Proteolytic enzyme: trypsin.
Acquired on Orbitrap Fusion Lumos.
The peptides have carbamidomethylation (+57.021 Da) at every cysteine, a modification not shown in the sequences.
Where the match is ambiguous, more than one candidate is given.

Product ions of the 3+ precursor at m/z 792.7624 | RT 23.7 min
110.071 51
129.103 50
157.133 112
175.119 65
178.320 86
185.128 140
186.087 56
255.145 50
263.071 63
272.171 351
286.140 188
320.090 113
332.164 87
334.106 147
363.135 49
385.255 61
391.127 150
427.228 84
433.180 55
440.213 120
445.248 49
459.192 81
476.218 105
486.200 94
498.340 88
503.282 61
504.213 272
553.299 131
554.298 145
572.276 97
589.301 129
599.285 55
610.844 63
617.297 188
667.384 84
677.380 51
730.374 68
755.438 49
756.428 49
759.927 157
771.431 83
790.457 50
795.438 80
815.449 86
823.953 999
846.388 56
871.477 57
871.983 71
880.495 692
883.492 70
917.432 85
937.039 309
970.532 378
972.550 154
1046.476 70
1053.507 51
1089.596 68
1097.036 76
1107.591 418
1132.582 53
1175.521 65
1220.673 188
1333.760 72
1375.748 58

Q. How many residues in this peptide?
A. The peptide is 22 residues long.

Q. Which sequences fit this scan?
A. LGDM[Oxidation]ALIGAGQLLHSQQELIPR (confidence 99%)

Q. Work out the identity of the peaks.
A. y1 175.12, y2 272.17, y3 385.26, y4 498.34, y6 755.44, y7 883.49, y8 970.53, y9 1107.59, y9++ 554.30, y10 1220.67, y10++ 610.84, y11 1333.76, y11++ 667.38, y13++ 759.93, y14++ 795.44, y15++ 823.95, y16++ 880.50, y17++ 937.04, y18++ 972.55, b3 286.14, b4 433.18, b5 504.21, b6 617.30, b7 730.37, y2-NH3 255.15, y15-NH3++ 815.45, y16-NH3++ 871.98, b5-CH4SO 440.21, b5-H2O 486.20, b6-CH4SO 553.30, b6-H2O 599.29, a5 476.22, a6 589.30, precursor-CH4SO+++ 771.43, internal GQ 186.09, internal DM[Oxidation] 263.07, internal GDM[Oxidation] 320.09, internal M[Oxidation]AL 332.16, internal DM[Oxidation]A 334.11, internal GDM[Oxidation]A 391.13, internal M[Oxidation]ALI 445.25, immonium H 110.07
Probably mixed in: LASYLDKVQALEEANNDLENK (3+), giving b2 185.13, y4 503.28, y8 917.43, y9 1046.48, b10 1089.60, y10 1175.52